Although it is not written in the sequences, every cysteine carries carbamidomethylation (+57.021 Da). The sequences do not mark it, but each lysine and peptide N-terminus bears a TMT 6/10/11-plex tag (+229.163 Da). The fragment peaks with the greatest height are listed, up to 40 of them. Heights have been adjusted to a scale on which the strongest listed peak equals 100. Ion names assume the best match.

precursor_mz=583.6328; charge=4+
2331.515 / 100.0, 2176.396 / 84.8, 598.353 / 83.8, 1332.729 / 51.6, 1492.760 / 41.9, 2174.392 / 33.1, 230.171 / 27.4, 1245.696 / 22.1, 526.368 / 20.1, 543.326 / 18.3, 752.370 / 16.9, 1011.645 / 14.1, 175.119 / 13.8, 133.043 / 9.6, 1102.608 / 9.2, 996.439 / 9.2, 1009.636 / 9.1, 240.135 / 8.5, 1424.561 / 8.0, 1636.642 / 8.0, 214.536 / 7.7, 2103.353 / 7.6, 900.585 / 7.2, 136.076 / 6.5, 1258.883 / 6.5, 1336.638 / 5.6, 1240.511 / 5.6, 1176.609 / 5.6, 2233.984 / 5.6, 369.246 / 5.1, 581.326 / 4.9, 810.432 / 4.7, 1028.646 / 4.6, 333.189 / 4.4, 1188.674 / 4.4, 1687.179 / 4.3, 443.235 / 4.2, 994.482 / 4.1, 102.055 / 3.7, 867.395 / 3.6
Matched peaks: y5 = 1258.883, y7 = 1687.179, p = 2331.515, imm. E = 102.055, whole tag = 230.171
Interpretation: AASGEAKPKAKK, 60%
Observed mass: 2330.502 Da

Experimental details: The biological source of the sample is Homo sapiens. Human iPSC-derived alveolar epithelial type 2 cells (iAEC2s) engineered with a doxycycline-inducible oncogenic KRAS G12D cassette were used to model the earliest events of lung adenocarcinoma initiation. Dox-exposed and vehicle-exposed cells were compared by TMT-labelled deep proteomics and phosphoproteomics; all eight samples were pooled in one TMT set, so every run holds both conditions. The sample: strain: iPSC line with NKX2-1 GFP and SFTPC tdTomato reporters; material: iPSC-derived alveolar epithelial type 2 cells; genotype: doxycycline-inducible KRAS G12D in AAVS1; extract: whole proteome; tmt mix: doxycycline vs vehicle. For digestion, trypsin was used. MS instrument: Q Exactive HF-X. Fragments with a clear isotope pattern were recalculated as singly charged ions.